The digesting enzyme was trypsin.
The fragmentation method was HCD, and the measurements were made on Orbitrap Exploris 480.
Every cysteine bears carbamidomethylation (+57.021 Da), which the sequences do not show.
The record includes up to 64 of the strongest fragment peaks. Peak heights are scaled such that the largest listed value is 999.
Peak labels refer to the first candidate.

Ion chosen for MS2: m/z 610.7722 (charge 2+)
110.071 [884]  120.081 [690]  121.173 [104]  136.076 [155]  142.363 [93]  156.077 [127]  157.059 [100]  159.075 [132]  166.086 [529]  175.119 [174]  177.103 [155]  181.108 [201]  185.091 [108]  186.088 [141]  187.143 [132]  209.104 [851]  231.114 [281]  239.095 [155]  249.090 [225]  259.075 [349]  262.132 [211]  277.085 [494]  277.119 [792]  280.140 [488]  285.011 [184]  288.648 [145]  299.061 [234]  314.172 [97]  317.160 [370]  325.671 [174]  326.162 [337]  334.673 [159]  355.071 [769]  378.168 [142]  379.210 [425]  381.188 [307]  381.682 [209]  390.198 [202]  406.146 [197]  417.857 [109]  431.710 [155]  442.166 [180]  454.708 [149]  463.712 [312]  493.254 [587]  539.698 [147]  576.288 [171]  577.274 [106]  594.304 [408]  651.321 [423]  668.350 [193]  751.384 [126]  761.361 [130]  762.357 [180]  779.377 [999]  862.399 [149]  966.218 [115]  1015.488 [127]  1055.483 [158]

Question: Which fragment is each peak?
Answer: 166.086: y1 +F | 442.166: y3 +M[Oxidation]E | 209.104: b2 +HA | 280.140: b3 +A | 379.210: b4 +V | 493.254: b5 +N | 594.304: b6 +T | 651.321: b7 +G | 326.162: b7^2+ | 779.377: b8 +Q | 390.198: b8^2+ | 463.712: b9^2+ +M[Oxidation] | 277.119: y2-H2O | 378.168: y3-CH4SO | 262.132: b3-H2O | 576.288: b6-H2O | 577.274: b6-NH3 | 288.648: b6-H2O^2+ | 317.160: b7-H2O^2+ | 761.361: b8-H2O | 762.357: b8-NH3 | 381.188: b8-H2O^2+ | 381.682: b8-NH3^2+ | 454.708: b9-H2O^2+ | 181.108: a2 | 751.384: a8 | 159.075: int. TG | 186.088: int. GQ | 249.090: int. M[Oxidation]E-CO | 259.075: int. M[Oxidation]E-H2O | 277.085: int. M[Oxidation]E | 110.071: H immonium | 120.081: F immonium

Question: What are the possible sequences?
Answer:
#1 HAAVNTGQM[Oxidation]EF - high

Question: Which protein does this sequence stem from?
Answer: Arachidonate 12-lipoxygenase, 12R-type (ALOX12B, O75342), residues 578 to 588.